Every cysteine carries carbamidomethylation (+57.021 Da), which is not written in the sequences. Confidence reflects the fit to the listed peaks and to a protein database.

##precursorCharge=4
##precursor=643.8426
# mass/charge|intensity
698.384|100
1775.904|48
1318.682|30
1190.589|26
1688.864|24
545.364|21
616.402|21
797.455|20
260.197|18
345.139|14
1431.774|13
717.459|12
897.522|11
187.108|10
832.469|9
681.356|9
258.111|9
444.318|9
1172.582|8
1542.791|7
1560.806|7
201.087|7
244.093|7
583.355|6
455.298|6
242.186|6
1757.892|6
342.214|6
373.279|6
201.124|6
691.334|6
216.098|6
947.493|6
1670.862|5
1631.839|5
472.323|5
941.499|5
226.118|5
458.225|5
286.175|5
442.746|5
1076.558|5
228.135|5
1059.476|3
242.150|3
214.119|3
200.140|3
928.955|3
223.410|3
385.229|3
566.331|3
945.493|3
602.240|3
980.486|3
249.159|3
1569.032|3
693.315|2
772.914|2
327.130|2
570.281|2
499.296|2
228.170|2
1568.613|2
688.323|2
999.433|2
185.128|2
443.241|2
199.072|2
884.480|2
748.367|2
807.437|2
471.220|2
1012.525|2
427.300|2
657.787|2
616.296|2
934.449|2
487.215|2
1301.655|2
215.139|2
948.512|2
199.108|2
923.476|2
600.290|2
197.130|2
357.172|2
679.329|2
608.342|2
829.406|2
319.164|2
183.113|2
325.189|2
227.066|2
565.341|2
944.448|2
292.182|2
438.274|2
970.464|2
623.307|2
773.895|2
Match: KVNLQDVSGAEIKNEDDTATAILK - 0.99
Modified residues: none; Formula: C109H186N30O41; Error: +0.8 ppm; Intensity explained: 80%; Bond coverage: 21 of 23; Protein: Cell division control protein 48 (BJF96_g9658, A0A2J8CQ02); Protein's organism: Verticillium dahliae; Order taken from the database: K1-V2, L23-K24
Marked peaks: 185.128 [int(AI)]; 187.108 [int(VS)]; 200.140 [int(NL-CO)]; 201.087 [int(AE)]; 214.119 [int(VN)]; 216.098 [int(SGA)]; 228.135 [int(NL)]; 228.170 [b_2]; 242.150 [int(LQ)]; 242.186 [y_2-H2O]; 244.093 [int(QD)]; 260.197 [y_2]; 286.175 [int(TAI)]; 292.182 [b_5²⁺]; 325.189 [b_3-NH3]; 342.214 [b_3]; 345.139 [int(SGAE)]; 373.279 [y_3]; 427.300 [a_4]; 438.274 [b_4-NH3]; 442.746 [b_8²⁺]; 444.318 [y_4]; 455.298 [b_4]; 471.220 [int(NLQD)]; 487.215 [int(KNED)]; 545.364 [y_5]; 565.341 [b_5-H2O]; 566.331 [b_5-NH3]; 583.355 [b_5]; 616.402 [y_6]; 681.356 [b_6-NH3]; 698.384 [b_6]; 717.459 [y_7]; 797.455 [b_7]; 832.469 [y_8]; 884.480 [b_8]; 941.499 [b_9]; 947.493 [y_9]; 970.464 [b_18-NH3²⁺]; 1076.558 [y_10]; 1172.582 [y_11-H2O]; 1190.589 [y_11]; 1301.655 [y_12-NH3]; 1318.682 [y_12]; 1431.774 [y_13]; 1542.791 [y_14-H2O]; 1560.806 [y_14]; 1631.839 [y_15]; 1670.862 [y_16-H2O]; 1688.864 [y_16]; 1757.892 [y_17-H2O]; 1775.904 [y_17]

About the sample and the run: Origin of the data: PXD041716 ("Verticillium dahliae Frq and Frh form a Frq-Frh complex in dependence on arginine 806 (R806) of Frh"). Sample: Verticillium dahliae JR2. Experimental condition: strain: JR2; material: mycelium; medium: simulated xylem medium; time: 2 days; extract: GFP pull-down eluate. Digestion was done with trypsin. Mass spectrometer used: Q Exactive HF. Multiply charged fragments may be listed at their singly charged m/z, since the data were charge-deconvoluted.